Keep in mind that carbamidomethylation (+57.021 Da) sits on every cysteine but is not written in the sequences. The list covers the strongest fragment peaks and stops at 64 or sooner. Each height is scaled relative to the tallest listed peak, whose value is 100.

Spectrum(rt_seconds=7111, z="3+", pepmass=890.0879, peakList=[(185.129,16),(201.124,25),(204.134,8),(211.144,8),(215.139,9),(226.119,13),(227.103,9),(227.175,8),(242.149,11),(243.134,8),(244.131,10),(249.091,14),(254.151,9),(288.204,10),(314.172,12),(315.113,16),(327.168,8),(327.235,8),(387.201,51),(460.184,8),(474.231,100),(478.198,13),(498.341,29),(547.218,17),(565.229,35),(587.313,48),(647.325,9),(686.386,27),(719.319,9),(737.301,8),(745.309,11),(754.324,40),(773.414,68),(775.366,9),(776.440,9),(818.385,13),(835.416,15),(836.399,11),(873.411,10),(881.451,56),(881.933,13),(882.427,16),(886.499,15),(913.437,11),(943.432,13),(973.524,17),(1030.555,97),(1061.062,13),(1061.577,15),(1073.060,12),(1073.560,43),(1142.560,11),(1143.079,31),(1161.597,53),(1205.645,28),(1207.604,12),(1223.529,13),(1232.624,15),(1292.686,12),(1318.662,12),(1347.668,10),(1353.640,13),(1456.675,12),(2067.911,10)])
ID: M[+15.9949]TTQSPLNQSSMNAMGSLSVLSPDR
Match probability: 99%
Other possibilities: none found
PTMs: oxidation on M1; Share of listed intensity explained: 48%; Protein: Stalled ribosome sensor GCN1 (GCN1, Q92616); Species: Homo sapiens
Explained peaks: 201.12 int. SL, 211.14 int. PL, 249.09 b2, 387.20 y3, 460.18 b4-H2O, 474.23 y4, 478.20 b4, 547.22 b5-H2O, 565.23 b5, 587.31 y5, 686.39 y6, 773.41 y7, 775.37 b7, 886.50 y8, 973.52 y9, 1030.56 y10, 1161.60 y11, 1232.62 y12

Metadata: The sample originates from Homo sapiens. Conditions of this sample: material: glioblastoma cell line cells. Fragmentation mode: HCD.